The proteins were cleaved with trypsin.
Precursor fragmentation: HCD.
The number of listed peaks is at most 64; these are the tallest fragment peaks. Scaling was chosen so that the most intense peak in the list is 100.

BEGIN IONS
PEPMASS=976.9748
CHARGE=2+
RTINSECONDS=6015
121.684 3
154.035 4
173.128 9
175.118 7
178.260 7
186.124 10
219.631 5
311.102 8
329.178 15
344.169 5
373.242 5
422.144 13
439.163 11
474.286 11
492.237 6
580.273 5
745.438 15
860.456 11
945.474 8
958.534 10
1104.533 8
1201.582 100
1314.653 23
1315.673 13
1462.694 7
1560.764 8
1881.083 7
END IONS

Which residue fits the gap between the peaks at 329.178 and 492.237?
The gap equals 163.059 and corresponds to tyrosine (Y), which has a residue mass of 163.063.

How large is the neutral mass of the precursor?
The value is 1951.935 Da, the product of (m/z − 1.00728) and 2.

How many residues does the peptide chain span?
The peptide has 16 residues.

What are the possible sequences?
1. SIQYM(+15.99)LPEDDSAIIWR [very high]

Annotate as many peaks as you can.
ion	m/z
a2	173.128
y1	175.118
int(YM(+15.99))	311.102
b3	329.178
y2-NH3	344.169
int(QYM(+15.99))	439.163
y3	474.286
b4	492.237
y6	745.438
y7	860.456
y9	1104.533
y10	1201.582
y11	1314.653
y13-CH4SO	1560.764

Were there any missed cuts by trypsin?
None present.

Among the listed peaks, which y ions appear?
y1, y3, y6, y7, y9, y10 and y11.

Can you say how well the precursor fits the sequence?
With a calculated m/z of 976.9748, the error comes to 0.0 ppm.

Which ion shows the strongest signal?
At m/z 1201.582: y10, corresponding to the last 10 residues (PEDDSAIIWR), charge 1+.